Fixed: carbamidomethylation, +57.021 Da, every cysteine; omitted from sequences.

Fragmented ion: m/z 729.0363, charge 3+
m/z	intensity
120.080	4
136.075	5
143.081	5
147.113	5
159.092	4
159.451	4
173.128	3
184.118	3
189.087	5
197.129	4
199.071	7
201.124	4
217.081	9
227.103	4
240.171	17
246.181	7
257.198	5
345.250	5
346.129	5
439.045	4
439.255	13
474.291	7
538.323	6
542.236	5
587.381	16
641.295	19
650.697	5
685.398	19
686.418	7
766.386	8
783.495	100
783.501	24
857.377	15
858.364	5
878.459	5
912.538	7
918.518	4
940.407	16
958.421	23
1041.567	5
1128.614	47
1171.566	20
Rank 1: SPEPMVSETVSEEPVIEVVK
Reliability: 0.95
PTMs: none | Theoretical neutral mass: 2184.0872 Da | Mass error: -0.0 ppm | Bonds covered: 13 of 19 | Observed mass: 2184.087 Da | Stretches of unproven order: S1-M5, S7-E8, P14-V15
Ions assigned: 783.495 y7, 1128.614 y10, 958.421 b9, 641.295 b6, 940.407 b9-H2O, 587.381 y5, 857.377 b8, 439.255 int(EPVI), 217.081 int(SE), 199.071 int(SE-H2O), 912.538 y8, 474.291 y4, 246.181 y2, 538.323 int(PVIEV), 147.113 y1, 1041.567 y9, 542.236 b5, 189.087 int(SE-CO), 345.250 y3, 197.129 int(PV), 227.103 int(PE), 201.124 int(TV), 173.128 y3^2

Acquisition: The study's record names Spodoptera frugiperda and Trichoplusia ni. Conditions of this sample: strain: High Five; material: cells; extract: tryptic peptides, high pH reversed-phase prefractionated; method: MaxQuant Andromeda peak list, HCD FTMS. Digestion was done with trypsin. Charge deconvolution was applied to those fragments whose charge was readable.